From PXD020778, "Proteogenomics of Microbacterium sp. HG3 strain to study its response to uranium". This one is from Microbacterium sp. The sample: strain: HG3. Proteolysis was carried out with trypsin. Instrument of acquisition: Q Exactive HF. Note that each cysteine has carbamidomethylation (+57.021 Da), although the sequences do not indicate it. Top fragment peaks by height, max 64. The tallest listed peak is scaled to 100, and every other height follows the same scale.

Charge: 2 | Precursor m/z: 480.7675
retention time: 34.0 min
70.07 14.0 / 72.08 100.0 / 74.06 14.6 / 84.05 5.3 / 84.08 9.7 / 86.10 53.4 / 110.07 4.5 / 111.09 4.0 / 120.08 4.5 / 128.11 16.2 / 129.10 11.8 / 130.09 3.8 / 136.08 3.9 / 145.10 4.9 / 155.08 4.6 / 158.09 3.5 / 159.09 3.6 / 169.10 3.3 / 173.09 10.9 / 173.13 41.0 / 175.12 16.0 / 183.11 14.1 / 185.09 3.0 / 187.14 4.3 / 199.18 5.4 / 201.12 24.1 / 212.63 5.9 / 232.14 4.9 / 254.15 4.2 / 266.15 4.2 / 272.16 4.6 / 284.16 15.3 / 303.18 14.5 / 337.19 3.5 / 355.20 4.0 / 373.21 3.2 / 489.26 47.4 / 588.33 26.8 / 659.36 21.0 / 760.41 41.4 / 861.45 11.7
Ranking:
#1 VTTAVWAGR | 0.99
Elemental formula: C43H69N13O12
Monoisotopic mass: 959.5189 Da
Precursor mass error: +1.6 ppm
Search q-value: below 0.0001
Residues whose order the peaks leave open: none
Matched peaks: 72.08 imm(V), 74.06 imm(T), 145.10 int TA-CO, 155.08 int TA-H2O, 158.09 y1-NH3, 159.09 imm(W), 173.09 int TA, 173.13 a2, 175.12 y1, 183.11 b2-H2O, 201.12 b2, 232.14 y2, 254.15 int TAV-H2O, 272.16 int TAV, 284.16 b3-H2O, 303.18 y3, 355.20 b4-H2O, 373.21 b4, 489.26 y4, 588.33 y5, 659.36 y6, 760.41 y7, 861.45 y8